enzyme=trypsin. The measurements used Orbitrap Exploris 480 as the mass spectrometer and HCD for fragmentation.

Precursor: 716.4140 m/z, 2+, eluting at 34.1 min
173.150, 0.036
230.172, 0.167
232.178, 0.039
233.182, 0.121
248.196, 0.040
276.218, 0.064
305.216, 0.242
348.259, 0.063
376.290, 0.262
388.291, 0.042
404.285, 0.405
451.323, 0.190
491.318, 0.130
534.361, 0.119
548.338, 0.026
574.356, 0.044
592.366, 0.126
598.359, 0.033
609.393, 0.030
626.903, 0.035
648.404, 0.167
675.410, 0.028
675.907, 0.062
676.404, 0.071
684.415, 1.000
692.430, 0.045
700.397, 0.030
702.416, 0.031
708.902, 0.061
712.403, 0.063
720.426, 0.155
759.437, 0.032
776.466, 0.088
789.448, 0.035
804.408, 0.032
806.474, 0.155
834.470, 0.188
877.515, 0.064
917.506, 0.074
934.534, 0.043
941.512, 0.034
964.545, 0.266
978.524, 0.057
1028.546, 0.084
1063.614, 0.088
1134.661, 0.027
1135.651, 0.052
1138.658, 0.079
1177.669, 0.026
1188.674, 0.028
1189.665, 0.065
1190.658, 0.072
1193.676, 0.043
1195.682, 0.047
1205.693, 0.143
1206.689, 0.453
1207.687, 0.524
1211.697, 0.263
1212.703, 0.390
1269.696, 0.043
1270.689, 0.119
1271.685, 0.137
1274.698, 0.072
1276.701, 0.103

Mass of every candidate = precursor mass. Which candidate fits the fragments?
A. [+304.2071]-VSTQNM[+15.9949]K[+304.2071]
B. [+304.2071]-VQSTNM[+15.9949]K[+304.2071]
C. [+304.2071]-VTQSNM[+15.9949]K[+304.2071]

The answer is A, [+304.2071]-VSTQNM[+15.9949]K[+304.2071].

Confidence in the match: near certain
Fragment assignments: {"tag ion": 305.216, "a1": 376.290, "b1": 404.285, "y1": 451.323, "b2": 491.318, "y2-CH4SO": 534.361, "b3-H2O": 574.356, "b3": 592.366, "y2": 598.359, "y3-CH4SO": 648.404, "prec-CH4SO²⁺": 684.415, "a4": 692.430, "b4-H2O": 702.416, "y3": 712.403, "b4": 720.426, "y4-CH4SO": 776.466, "a5": 806.474, "b5": 834.470, "y5-CH4SO": 877.515, "b6-CH4SO": 917.506, "y5": 941.512, "y6-CH4SO": 964.545, "y6": 1028.546}